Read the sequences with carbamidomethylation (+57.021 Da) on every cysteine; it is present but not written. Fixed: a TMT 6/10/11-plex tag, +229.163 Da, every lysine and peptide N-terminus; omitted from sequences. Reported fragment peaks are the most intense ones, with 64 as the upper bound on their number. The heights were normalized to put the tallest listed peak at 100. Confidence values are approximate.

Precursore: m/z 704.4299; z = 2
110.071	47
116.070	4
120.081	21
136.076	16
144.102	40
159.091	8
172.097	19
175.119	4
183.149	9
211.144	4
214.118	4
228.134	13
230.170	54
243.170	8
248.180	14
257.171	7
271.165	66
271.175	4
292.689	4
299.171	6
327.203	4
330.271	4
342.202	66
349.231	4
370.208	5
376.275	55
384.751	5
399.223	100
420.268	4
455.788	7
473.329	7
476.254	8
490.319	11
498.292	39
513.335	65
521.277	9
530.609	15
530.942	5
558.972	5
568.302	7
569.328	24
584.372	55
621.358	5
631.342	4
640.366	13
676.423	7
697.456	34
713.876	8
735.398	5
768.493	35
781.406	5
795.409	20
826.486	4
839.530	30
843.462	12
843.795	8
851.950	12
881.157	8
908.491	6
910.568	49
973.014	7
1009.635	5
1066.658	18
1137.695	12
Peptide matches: no reliable match

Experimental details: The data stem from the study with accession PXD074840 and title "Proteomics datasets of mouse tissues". Sample source (organism): Mus musculus. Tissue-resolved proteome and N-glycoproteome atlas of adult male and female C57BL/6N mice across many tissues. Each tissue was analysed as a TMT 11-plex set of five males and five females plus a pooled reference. The sample: strain: C57BL/6N; sex: male and female mixed in TMT set. The proteins had been digested by trypsin. MS2 spectra: HCD, acquired on Orbitrap Exploris 240.